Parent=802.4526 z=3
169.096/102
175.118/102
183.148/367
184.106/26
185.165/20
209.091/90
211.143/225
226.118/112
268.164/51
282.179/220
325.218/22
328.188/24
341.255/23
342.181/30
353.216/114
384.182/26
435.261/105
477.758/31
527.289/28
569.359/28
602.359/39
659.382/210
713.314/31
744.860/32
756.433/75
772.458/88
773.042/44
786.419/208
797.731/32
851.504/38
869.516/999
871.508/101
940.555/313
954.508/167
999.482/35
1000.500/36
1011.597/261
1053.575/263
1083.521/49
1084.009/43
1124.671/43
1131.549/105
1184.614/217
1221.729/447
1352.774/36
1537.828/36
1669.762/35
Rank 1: KLVDIGC[Carbamidomethyl]PAVMPLAAPIGSGLGIR (confidence 99%)
Modifications: carbamidomethylation on C7
Chemical formula: C107H185N29O29S2
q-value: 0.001
Stretches of unproven order: K1-V3, D4-I5, G6-C7, P8-A9, S19-I23
Annotated peaks:
- internal PA, 169.10
- y1, 175.12
- internal PL-CO, 183.15
- internal PL, 211.14
- internal PAV, 268.16
- internal PLA, 282.18
- internal LVD, 328.19
- b3, 341.26
- internal MPL, 342.18
- internal PLAA, 353.22
- y9++, 435.26
- b9++, 477.76
- b10++, 527.29
- b5, 569.36
- y6, 602.36
- y7, 659.38
- y8, 772.46
- b7, 786.42
- y9-H2O, 851.50
- y9, 869.52
- y10, 940.56
- b9, 954.51
- y11, 1011.60
- b10, 1053.58
- y12, 1124.67
- b11, 1184.61
- y13, 1221.73
- y14, 1352.77

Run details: The sample originates from Nitrospira marina Nb-295. Recorded for this sample: strain: Nb-295; material: cells. The peptides come from proteins digested with trypsin. Acquisition instrument: Q Exactive.